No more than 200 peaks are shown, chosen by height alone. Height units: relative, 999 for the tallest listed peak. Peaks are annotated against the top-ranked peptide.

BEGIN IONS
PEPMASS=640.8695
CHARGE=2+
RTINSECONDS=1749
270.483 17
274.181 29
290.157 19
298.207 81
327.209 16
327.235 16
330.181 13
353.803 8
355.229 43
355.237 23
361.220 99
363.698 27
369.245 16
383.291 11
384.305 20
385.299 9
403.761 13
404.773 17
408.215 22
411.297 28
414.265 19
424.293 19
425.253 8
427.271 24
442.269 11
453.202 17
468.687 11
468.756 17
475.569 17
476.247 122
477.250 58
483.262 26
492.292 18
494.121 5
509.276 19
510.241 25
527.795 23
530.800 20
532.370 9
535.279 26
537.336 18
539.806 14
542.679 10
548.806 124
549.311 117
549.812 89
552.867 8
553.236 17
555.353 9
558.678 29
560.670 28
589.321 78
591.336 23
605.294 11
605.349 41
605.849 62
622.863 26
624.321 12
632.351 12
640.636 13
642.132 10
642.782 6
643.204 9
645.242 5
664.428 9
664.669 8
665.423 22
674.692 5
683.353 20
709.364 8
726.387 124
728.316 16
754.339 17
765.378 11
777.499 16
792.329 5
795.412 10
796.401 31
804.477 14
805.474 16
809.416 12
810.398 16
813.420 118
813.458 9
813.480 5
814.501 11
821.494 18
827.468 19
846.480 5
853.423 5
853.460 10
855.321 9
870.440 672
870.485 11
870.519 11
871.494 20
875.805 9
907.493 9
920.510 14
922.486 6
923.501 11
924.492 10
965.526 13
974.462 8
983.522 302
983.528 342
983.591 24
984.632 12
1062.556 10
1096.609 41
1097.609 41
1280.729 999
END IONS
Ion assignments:
- b3+, 298.207
- y3+, 361.220
- y6++, 363.698
- b4+, 411.297
- y4+, 476.247
- y4+ isotope, 477.250
- y9-H2O++, 483.262
- b6-H2O+, 537.336
- y10-H2O++, 539.806
- y10++, 548.806
- y10++ isotope, 549.311
- y10++ 2nd isotope, 549.812
- b6+, 555.353
- y5+, 589.321
- y11++, 605.349
- precursor-NH3++, 632.351
- y6-NH3+, 709.364
- y6+, 726.387
- y7-H2O+, 795.412
- y7-NH3+, 796.401
- y7+, 813.420
- y8-NH3+, 853.423
- y8+, 870.440
- b9+, 920.510
- y9-H2O+, 965.526
- y9+, 983.528
- y10+, 1096.609
- y10+ isotope, 1097.609
- precursor+, 1280.729
Call: ALIIGSHIDSVR - 99%
Mods: none; Calculated monoisotopic mass: 1279.7248 Da; Share of listed intensity explained: 68%; Cleavages seen: 9 of 11; Protein: N-carbamoyl-L-amino acid hydrolase (CCNA_02686, A0A0H3CAG9)

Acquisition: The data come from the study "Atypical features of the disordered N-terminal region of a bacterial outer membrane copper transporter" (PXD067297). The sample was taken from Caulobacter vibrioides NA1000. The sample: strain: NA1000; medium: PYE. Proteolytic enzyme: trypsin. What were the spectra measured on? timsTOF Pro.